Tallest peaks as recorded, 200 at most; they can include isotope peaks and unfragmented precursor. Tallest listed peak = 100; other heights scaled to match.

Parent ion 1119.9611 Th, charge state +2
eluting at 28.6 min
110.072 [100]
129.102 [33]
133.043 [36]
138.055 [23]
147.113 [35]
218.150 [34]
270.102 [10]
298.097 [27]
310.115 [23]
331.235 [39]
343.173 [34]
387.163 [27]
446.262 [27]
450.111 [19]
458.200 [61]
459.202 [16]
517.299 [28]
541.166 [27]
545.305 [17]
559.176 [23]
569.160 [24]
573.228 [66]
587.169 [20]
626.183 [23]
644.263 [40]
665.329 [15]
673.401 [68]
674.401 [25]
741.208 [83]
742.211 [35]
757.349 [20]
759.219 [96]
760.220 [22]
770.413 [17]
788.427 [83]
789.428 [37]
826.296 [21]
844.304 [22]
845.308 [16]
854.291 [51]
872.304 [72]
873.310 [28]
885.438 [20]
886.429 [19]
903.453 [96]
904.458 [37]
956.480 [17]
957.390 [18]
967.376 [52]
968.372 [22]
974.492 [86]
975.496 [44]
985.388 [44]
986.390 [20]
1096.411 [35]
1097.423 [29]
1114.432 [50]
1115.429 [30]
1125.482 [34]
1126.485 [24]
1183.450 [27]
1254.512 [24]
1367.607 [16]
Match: EC[Carbamidomethyl]C[Carbamidomethyl]HGDLLEC[Trioxidation]ADDRADLAK (90%)
Matched intensity: 88% | Bond coverage: 15 of 18 | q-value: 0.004 | Neutral mass: 2237.908 Da | Residues the ladder does not order: E1-C3, G5-D6
Peak labels: Imm-H = 110.072, b_6 = 759.219, y_8 = 903.453, y_9 = 974.492, b_6-H2O = 741.208, y_7 = 788.427, b_7 = 872.304, y_6 = 673.401, int(ADDR) = 458.200, b_8-H2O = 967.376, b_7-H2O = 854.291, b_9 = 1114.432, b_8 = 985.388, y_9 13C = 975.496, y_3 = 331.235, y_8 13C = 904.458, y_7 13C = 789.428, Imm-C(cam) = 133.043, b_9-H2O = 1096.411, y_1 = 147.113, b_6-H2O 13C = 742.211, y_10 = 1125.482, int(DRA) = 343.173, y_2 = 218.150, y_1-H2O = 129.102, b_9 13C = 1115.429, b_9-H2O 13C = 1097.423, b_7 13C = 873.310, y_5 = 517.299, int(C[Carbamidomethyl]H) = 298.097, y_4 = 446.262, int(DDR) = 387.163, y_6 13C = 674.401, b_4-H2O = 569.160, y_10 13C = 1126.485, b_5-H2O = 626.183, a_4 = 559.176, int(HGD) = 310.115, b_6 13C = 760.220, a_7 = 844.304, b_8-H2O 13C = 968.372, y_8-H2O = 885.438, b_8 13C = 986.390, b_4 = 587.169, y_8-NH3 = 886.429, b_3 = 450.111, a_8 = 957.390, y_7-H2O = 770.413, y_9-H2O = 956.480, a_7 13C = 845.308, int(ADDR) 13C = 459.202, y_12 = 1367.607, int(C[Carbamidomethyl]H-CO) = 270.102

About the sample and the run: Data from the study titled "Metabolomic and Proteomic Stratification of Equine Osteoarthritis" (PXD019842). The material is from Equus caballus. Proteins were subjected to digestion with trypsin. Spectrometer: Q Exactive.